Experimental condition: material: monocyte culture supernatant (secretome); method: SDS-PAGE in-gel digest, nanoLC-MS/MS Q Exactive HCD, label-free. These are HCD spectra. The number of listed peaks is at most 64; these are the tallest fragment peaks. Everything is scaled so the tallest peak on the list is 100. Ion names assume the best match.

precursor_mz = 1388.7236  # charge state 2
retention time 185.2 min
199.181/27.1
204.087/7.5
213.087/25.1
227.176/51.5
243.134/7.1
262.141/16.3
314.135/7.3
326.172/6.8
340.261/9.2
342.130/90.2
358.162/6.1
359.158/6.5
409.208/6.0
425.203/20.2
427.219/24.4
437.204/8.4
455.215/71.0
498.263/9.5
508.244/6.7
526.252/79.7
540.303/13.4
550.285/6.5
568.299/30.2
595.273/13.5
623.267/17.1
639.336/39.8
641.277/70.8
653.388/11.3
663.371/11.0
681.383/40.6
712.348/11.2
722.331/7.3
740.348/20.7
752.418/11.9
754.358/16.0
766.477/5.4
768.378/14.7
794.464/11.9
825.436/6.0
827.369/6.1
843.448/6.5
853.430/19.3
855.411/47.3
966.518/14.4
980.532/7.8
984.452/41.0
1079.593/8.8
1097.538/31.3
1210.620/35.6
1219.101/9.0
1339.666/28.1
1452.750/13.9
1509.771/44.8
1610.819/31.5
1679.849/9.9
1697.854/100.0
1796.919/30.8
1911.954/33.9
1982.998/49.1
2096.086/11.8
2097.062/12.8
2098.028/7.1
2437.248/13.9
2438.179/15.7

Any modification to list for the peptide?
No.

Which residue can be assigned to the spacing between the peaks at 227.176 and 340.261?
Gap: 113.085 | Match: leucine or isoleucine (L/I) | Residue mass: 113.084

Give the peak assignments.
mz,ion
262.141,y2 +DK
425.203,y3 +Y
526.252,y4 +T
639.336,y5 +I
768.378,y6 +E
855.411,y7 +S
984.452,y8 +E
1097.538,y9 +L
1210.620,y10 +L
1339.666,y11 +E
1452.750,y12 +L
1509.771,y13 +G
1610.819,y14 +T
1697.854,y15 +S
1796.919,y16 +V
1911.954,y17 +D
1982.998,y18 +A
1219.101,y22²⁺
227.176,b2 +LL
340.261,b3 +L
681.383,b6 +PDE
794.464,b7 +I
980.532,b9 +AD
1079.593,b10 +V
508.244,y4-H2O
1679.849,y15-H2O
663.371,b6-H2O
199.181,a2
653.388,a6
766.477,a7
213.087,internal PD
243.134,internal EI
326.172,internal LPD
342.130,internal PDE
358.162,internal DEI
455.215,internal LPDE
641.277,internal PDEIAD

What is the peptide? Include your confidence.
LLLPDEIADVSTGLELLESEITYDK
Certainty: firm

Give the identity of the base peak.
mz=1697.854; ion=y15; description=the last 15 residues (STGLELLESEITYDK), charge 1+

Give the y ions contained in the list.
y2, y3, y4, y5, y6, y7, y8, y9, y10, y11, y12, y13, y14, y15, y16, y17, y18 and y22.